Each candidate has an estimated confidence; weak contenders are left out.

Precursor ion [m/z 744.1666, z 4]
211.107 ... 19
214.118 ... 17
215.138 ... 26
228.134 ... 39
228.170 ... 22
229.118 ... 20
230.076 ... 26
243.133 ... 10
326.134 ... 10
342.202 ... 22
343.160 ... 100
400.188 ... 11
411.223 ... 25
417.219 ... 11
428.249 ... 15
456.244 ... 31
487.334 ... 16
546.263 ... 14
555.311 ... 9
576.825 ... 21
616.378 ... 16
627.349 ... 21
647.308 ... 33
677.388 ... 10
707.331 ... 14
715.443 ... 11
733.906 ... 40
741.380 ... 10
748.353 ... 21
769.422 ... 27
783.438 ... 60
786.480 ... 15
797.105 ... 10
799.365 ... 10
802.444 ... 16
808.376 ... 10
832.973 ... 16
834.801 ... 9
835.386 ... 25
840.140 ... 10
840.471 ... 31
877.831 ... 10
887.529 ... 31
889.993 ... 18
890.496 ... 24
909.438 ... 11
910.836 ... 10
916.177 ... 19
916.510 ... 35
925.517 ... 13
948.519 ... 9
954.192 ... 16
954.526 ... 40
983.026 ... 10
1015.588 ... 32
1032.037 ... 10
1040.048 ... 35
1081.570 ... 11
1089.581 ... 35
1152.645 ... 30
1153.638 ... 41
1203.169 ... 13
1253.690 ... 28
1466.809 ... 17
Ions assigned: 487.334 y4 | 616.378 y5 +E | 715.443 y6 +V | 786.480 y7 +A | 887.529 y8 +T | 1015.588 y9 +Q | 1152.645 y10 +H | 576.825 y10++ | 1253.690 y11 +T | 627.349 y11++ | 1466.809 y13 +NV | 733.906 y13++ | 783.438 y14++ +V | 832.973 y15++ +V | 889.993 y16++ +N | 925.517 y17++ +A | 983.026 y18++ +D | 1040.048 y19++ +N | 1089.581 y20++ +V | 1153.638 y21++ +K | 769.422 y21+++ | 1203.169 y22++ +V | 802.444 y22+++ | 840.140 y23+++ +I | 877.831 y24+++ +I | 916.177 y25+++ +D | 954.192 y26+++ +N | 228.134 b2 +IN | 343.160 b3 +D | 456.244 b4 +I | 916.510 y17-H2O++ | 211.107 b2-NH3 | 326.134 b3-NH3 | 428.249 a4 | 214.118 internal VN | 228.170 internal VK | 229.118 internal DI | 230.076 internal ND | 342.202 internal DII | 890.496 y16++ isotope | 954.526 y26+++ isotope
Best hit: INDIIVKVNDANVVNVTHQTAVEALKR
ID confidence: 99%
Modified residues: none
Formula: C129H221N39O41
Share of listed intensity explained: 75%
Backbone bonds with an ion: 22 of 26
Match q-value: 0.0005
Protein match: Discs large (Dlg, A0A8E6P5C4)
Observed mass: 2972.637 Da
Order taken from the database: N15-V16, A24-R27

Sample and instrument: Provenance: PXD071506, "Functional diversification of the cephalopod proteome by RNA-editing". The study's record names Homo sapiens and Doryteuthis pealeii. The peptides come from proteins digested with trypsin. Instrument = Orbitrap Exploris 480; fragmentation = HCD.